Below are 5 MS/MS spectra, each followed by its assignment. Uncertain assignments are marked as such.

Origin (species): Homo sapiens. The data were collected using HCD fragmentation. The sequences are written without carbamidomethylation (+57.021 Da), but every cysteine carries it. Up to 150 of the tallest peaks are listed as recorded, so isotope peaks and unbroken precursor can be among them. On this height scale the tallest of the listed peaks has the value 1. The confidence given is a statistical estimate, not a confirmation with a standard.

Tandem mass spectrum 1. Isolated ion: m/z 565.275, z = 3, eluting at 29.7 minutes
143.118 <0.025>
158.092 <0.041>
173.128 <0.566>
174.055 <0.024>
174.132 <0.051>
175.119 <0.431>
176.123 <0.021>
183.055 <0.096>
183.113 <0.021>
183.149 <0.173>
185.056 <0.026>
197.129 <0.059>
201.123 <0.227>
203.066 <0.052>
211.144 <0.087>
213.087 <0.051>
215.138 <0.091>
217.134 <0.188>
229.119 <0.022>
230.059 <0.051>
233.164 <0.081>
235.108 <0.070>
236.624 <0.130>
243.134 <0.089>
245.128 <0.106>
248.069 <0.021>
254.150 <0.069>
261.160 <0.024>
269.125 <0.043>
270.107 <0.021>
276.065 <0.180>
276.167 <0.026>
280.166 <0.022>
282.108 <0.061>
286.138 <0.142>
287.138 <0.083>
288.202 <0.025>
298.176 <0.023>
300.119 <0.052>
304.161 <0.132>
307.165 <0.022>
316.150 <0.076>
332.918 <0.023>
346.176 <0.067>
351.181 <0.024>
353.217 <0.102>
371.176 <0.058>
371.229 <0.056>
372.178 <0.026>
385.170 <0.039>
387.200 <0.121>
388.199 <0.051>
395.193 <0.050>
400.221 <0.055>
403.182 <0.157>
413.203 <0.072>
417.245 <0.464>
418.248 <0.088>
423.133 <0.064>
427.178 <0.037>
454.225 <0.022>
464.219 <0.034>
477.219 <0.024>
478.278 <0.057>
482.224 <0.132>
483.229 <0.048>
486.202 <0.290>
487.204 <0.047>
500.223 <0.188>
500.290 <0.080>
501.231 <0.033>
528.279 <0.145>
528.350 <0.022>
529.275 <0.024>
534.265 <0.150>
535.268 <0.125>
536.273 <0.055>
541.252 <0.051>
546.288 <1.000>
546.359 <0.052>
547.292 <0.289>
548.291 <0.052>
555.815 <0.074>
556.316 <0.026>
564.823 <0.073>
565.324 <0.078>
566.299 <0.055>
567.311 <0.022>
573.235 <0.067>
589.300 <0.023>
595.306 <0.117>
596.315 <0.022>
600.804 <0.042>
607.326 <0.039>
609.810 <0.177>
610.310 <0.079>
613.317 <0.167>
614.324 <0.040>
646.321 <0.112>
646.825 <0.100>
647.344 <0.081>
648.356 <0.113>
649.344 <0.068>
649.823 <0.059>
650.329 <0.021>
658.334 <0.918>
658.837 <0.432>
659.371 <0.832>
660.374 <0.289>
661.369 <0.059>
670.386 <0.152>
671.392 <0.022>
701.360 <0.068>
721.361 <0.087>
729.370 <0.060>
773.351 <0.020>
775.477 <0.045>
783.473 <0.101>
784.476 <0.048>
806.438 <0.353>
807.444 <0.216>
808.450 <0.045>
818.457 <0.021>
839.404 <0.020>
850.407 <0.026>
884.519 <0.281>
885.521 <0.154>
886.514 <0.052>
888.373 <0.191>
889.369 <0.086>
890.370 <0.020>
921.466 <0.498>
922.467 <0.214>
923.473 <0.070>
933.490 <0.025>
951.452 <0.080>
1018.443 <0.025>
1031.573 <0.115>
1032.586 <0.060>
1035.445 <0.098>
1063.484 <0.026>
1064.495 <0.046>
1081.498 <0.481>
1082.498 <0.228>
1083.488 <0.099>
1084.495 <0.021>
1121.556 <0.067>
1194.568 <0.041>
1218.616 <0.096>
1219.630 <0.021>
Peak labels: 175.12: y1 | 304.16: y2 | 417.25: y3 | 546.29: y4 | 659.37: y5 | 806.44: y6 | 921.47: y7 | 1081.50: y8 | 541.25: y8++ | 646.32: y10++ | 201.12: b2 | 316.15: b3 | 403.18: b4 | 613.32: b6 | 773.35: b7 | 888.37: b8 | 1035.45: b9 | 158.09: y1-NH3 | 287.14: y2-NH3 | 400.22: y3-NH3 | 528.28: y4-H2O | 1063.48: y8-H2O | 183.11: b2-H2O | 385.17: b4-H2O | 482.22: b5-H2O | 595.31: b6-H2O | 173.13: a2 | 183.15: internal PI-CO | 185.06: internal DS-H2O | 203.07: internal DS | 211.14: internal PI | 215.14: internal LE-CO | 233.16: internal FL-CO | 243.13: internal LE | 248.07: internal CD-CO | 261.16: internal FL | 276.07: internal CD | 280.17: internal SPI-H2O | 282.11: internal DSP-H2O | 298.18: internal SPI | 300.12: internal DSP | 371.18: internal PIC | 372.18: internal ELQ(+0.98) | 413.20: internal DSPI | 423.13: internal CDF | 486.20: internal PICD | 174.13: a2 isotope | 176.12: y1 isotope | 418.25: y3 isotope | 483.23: b5-H2O isotope | 487.20: internal PICD isotope | 547.29: y4 isotope | 548.29: y4 2nd isotope | 596.32: b6-H2O isotope | 614.32: b6 isotope | 646.83: y10++ isotope | 660.37: y5 isotope | 807.44: y6 isotope | 808.45: y6 2nd isotope | 889.37: b8 isotope | 890.37: b8 2nd isotope | 922.47: y7 isotope | 923.47: y7 2nd isotope | 1082.50: y8 isotope
Peptide candidates:
* TVDSPICDFLELQ(+0.98)R - firm
Modified residues: deamidation on Q13
Share of listed intensity explained: 59%
Protein's organism: Homo sapiens

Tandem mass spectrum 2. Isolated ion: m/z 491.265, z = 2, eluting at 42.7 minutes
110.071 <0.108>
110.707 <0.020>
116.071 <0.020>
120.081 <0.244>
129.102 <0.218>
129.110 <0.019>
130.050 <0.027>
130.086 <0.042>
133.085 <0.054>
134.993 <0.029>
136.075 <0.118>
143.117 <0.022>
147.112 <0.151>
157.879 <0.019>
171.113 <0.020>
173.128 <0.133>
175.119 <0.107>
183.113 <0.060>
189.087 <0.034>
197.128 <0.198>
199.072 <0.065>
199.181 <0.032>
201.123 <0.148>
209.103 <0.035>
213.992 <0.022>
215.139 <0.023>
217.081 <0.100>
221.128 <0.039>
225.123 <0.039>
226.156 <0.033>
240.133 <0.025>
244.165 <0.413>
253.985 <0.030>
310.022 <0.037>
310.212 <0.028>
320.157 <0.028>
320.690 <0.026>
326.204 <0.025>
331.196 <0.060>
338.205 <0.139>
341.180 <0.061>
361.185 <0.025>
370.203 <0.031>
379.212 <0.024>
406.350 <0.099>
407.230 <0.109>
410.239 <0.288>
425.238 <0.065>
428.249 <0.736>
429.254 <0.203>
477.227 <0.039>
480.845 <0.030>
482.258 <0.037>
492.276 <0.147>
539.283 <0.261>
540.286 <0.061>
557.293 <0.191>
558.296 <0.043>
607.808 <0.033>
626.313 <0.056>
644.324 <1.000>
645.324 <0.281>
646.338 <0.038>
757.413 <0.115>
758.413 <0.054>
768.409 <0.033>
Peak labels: 147.11: y1 | 244.17: y2 | 331.20: y3 | 428.25: y4 | 557.29: y5 | 644.32: y6 | 757.41: y7 | 379.21: y7++ | 225.12: b2 | 338.21: b3 | 425.24: b4 | 129.10: y1-H2O | 130.09: y1-NH3 | 226.16: y2-H2O | 410.24: y4-H2O | 539.28: y5-H2O | 626.31: y6-H2O | 370.20: y7-H2O++ | 407.23: b4-H2O | 197.13: a2 | 310.21: a3 | 482.26: precursor-H2O++ | 173.13: internal LS-CO | 183.11: internal LS-H2O | 189.09: internal SE-CO | 199.07: internal SE-H2O | 201.12: internal LS | 217.08: internal SE | 429.25: y4 isotope | 540.29: y5-H2O isotope | 558.30: y5 isotope | 645.32: y6 isotope | 758.41: y7 isotope
Peptide candidates:
* (-17.03)-QLLSEPSPK - firm
Modified residues: cyclisation to pyroglutamate on the N-terminus
Share of listed intensity explained: 77%
Protein's organism: Homo sapiens

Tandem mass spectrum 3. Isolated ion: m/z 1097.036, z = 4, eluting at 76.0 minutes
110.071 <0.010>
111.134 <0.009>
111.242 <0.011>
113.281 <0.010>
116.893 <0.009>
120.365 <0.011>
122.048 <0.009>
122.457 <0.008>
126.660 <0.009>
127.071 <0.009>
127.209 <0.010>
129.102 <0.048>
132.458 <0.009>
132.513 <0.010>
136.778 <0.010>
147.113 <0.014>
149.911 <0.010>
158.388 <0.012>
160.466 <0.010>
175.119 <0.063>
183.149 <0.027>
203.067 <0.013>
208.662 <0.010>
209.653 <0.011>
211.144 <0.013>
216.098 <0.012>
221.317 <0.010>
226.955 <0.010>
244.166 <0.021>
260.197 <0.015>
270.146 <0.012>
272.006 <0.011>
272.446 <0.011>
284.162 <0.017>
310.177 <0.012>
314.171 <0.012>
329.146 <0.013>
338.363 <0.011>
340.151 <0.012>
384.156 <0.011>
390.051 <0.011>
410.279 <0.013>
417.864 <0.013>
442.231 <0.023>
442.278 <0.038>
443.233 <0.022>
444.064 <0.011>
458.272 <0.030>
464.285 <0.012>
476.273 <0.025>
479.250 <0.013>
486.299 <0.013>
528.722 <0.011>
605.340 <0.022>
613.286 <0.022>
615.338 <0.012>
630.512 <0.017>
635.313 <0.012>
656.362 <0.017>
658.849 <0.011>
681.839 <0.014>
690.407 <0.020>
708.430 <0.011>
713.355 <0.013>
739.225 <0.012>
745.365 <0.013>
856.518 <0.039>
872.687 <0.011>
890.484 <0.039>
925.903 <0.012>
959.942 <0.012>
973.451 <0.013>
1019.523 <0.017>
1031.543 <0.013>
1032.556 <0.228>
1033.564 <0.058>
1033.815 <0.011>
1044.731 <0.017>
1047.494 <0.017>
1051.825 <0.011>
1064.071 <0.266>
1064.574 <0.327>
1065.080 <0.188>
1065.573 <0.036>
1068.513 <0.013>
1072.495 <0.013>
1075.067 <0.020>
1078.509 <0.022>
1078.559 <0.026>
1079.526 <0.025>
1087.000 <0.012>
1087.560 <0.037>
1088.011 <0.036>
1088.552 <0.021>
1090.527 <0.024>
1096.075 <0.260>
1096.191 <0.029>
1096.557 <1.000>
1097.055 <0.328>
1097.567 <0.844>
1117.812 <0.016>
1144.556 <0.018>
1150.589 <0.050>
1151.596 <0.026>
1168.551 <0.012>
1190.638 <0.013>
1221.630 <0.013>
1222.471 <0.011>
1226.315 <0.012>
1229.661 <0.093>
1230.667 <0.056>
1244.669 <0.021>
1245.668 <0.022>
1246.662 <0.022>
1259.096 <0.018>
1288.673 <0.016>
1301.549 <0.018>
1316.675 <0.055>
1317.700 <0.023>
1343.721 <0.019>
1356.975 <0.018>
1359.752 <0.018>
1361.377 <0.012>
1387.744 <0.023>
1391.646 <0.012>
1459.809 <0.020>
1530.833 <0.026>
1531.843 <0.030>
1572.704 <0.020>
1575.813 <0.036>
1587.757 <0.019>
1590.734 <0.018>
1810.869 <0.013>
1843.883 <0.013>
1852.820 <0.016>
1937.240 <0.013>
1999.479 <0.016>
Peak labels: 147.11: y1 | 260.20: y2 | 890.48: y8 | 1019.52: y9 | 1150.59: y10 | 1221.63: y11 | 1072.50: b19++ | 129.10: y1-H2O | 1316.68: y12-H2O | 1317.70: y12-NH3 | 658.85: y12-H2O++ | 110.07: immonium H | 1151.60: y10 isotope
Peptide candidates:
* GLHFMRLSASEYTACAQGYIRYYALQLAMQ(+0.98)IFADPSLK - tentative
* GSYGSTAHASEPGGQQAAACRAGSPAKPRIADFVLVWEEDLK - speculative

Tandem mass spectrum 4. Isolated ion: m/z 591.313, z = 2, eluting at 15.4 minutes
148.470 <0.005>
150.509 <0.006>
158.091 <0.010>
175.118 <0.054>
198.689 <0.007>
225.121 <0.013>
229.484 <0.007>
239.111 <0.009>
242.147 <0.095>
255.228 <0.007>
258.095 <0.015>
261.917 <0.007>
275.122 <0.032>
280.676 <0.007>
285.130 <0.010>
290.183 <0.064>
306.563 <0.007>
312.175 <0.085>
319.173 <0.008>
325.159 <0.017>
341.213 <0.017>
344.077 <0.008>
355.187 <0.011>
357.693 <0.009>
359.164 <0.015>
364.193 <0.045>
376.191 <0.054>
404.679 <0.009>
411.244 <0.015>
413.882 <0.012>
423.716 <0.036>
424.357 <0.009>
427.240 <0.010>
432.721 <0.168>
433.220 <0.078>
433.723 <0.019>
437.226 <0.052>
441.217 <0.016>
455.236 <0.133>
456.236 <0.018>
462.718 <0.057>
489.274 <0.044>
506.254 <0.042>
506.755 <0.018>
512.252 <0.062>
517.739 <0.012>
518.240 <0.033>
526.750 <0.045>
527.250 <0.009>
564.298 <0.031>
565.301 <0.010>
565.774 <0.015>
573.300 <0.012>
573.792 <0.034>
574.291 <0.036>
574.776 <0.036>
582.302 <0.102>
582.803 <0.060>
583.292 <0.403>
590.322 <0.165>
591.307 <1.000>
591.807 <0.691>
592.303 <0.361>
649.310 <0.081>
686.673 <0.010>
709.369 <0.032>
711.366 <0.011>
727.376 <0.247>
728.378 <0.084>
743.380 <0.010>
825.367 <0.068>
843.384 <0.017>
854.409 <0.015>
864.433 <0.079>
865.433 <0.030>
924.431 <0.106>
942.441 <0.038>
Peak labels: 175.12: y1 | 319.17: y3 | 376.19: y4 | 489.27: y5 | 727.38: y7 | 364.19: y7++ | 864.43: y8 | 432.72: y8++ | 506.25: y9++ | 455.24: b3 | 158.09: y1-NH3 | 359.16: y4-NH3 | 573.30: y6-NH3 | 709.37: y7-H2O | 355.19: y7-H2O++ | 437.23: b3-H2O | 574.29: b4-H2O | 423.72: b7-NH3++ | 290.18: a2 | 427.24: a3 | 582.30: precursor-H2O++ | 591.31: precursor++ | 239.11: internal HT | 275.12: internal HH | 285.13: internal FH | 433.22: y8++ isotope | 433.72: y8++ 2nd isotope | 456.24: b3 isotope | 506.76: y9++ isotope | 582.80: precursor-H2O++ isotope | 591.81: precursor++ isotope | 728.38: y7 isotope | 865.43: y8 isotope
Peptide candidates:
* (+42.01)-KFHHTIGGSR - firm
Modified residues: acetylation on the N-terminus
Share of listed intensity explained: 62%
Protein's organism: Homo sapiens

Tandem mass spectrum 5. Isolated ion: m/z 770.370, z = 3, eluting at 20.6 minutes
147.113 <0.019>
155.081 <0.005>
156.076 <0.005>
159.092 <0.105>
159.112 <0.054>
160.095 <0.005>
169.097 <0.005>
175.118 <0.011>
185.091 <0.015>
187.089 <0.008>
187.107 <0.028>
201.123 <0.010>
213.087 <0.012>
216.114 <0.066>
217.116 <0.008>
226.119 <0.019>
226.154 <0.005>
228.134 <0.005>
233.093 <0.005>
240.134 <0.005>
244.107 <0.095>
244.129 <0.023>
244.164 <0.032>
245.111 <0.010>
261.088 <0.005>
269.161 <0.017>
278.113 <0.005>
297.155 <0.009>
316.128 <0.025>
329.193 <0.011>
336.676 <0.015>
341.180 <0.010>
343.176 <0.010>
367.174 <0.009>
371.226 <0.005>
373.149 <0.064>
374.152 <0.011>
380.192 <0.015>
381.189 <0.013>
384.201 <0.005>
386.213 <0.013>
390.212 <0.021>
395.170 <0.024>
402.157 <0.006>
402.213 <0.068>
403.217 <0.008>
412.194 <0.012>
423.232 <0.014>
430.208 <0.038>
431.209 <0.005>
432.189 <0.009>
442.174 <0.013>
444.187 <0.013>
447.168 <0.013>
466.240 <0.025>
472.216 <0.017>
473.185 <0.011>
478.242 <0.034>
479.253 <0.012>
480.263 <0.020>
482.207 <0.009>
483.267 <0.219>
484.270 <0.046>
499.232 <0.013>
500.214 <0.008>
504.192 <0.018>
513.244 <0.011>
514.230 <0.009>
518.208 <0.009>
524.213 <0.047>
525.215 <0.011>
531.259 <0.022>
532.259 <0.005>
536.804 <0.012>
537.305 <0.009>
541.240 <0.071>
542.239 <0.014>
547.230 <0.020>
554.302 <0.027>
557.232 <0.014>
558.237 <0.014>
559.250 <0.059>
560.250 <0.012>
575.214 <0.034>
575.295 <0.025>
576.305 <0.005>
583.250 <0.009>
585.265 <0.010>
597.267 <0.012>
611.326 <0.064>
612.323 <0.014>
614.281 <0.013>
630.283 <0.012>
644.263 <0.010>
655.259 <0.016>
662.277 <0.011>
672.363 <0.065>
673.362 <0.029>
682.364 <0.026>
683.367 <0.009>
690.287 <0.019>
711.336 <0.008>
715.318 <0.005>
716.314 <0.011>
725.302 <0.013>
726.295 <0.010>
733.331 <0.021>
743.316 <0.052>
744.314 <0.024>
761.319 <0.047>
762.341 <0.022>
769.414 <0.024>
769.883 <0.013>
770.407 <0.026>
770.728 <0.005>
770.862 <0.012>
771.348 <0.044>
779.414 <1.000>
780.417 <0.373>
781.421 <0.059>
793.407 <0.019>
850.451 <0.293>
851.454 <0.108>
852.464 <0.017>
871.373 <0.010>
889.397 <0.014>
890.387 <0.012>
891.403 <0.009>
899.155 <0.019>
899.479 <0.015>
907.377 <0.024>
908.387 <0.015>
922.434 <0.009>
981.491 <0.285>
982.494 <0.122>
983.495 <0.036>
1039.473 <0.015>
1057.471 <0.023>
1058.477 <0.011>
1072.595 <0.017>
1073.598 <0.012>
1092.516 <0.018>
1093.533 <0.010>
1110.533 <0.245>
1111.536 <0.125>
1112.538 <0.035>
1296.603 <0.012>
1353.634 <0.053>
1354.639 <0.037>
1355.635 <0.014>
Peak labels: 175.12: y1 | 329.19: y3 | 386.21: y4 | 483.27: y5 | 554.30: y6 | 611.33: y7 | 682.36: y8 | 779.41: y9 | 390.21: y9++ | 850.45: y10 | 981.49: y11 | 1110.53: y12 | 1296.60: y13 | 1353.63: y14 | 1039.47: b21++ | 466.24: y5-NH3 | 1092.52: y12-H2O | 156.08: b3-NH3++ | 155.08: internal PG | 159.11: internal SV-CO | 169.10: internal AP | 187.11: internal SV | 216.11: internal GW-CO | 226.12: internal PAG | 233.09: internal EM-CO | 240.13: internal APA | 244.11: internal GW | 244.13: internal SVG | 261.09: internal EM | 297.16: internal APAG | 316.13: internal WE | 343.18: internal VGW | 373.15: internal GWE | 430.21: internal SVGW | 447.17: internal WEM | 472.22: internal VGWE | 504.19: internal GWEM | 518.21: internal WEMA | 159.09: immonium W | 160.10: immonium W isotope | 217.12: internal GW-CO isotope | 245.11: internal GW isotope | 374.15: internal GWE isotope | 431.21: internal SVGW isotope | 484.27: y5 isotope | 683.37: y8 isotope | 780.42: y9 isotope | 781.42: y9 2nd isotope | 851.45: y10 isotope | 852.46: y10 2nd isotope | 982.49: y11 isotope | 983.50: y11 2nd isotope | 1111.54: y12 isotope | 1112.54: y12 2nd isotope | 1354.64: y14 isotope | 1355.64: y14 2nd isotope
Peptide candidates:
* (+43.01)-AGRHAAYSVGWEMAPAGAPGPGR - firm
Modified residues: carbamylation on the N-terminus
Share of listed intensity explained: 71%
Protein's organism: Homo sapiens